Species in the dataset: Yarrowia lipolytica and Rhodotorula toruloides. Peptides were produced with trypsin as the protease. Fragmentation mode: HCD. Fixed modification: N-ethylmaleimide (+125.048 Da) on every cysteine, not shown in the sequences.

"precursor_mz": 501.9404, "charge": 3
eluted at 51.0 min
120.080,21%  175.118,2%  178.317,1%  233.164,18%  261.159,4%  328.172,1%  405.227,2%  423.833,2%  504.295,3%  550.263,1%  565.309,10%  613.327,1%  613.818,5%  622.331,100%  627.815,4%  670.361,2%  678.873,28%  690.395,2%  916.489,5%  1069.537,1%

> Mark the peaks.
- 175.118: y1
- 405.227: y3
- 504.295: y4
- 690.395: y6
- 916.489: y8
- 565.309: y10^2
- 622.331: y11^2
- 678.873: y12^2
- 261.159: b2
- 613.327: y11-H2O^2
- 613.818: y11-NH3^2
- 670.361: y12-NH3^2
- 233.164: a2
- 328.172: int. NGR
- 120.080: imm(F)

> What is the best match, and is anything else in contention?
FLNGRPESVVMVR
How sure: 99%

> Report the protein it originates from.
PrpF protein (FGENESH: predicted gene_16.120, A0A0K3CQF9, Rhodotorula toruloides), residues 414 to 426.

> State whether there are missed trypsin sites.
Missed sites: 0.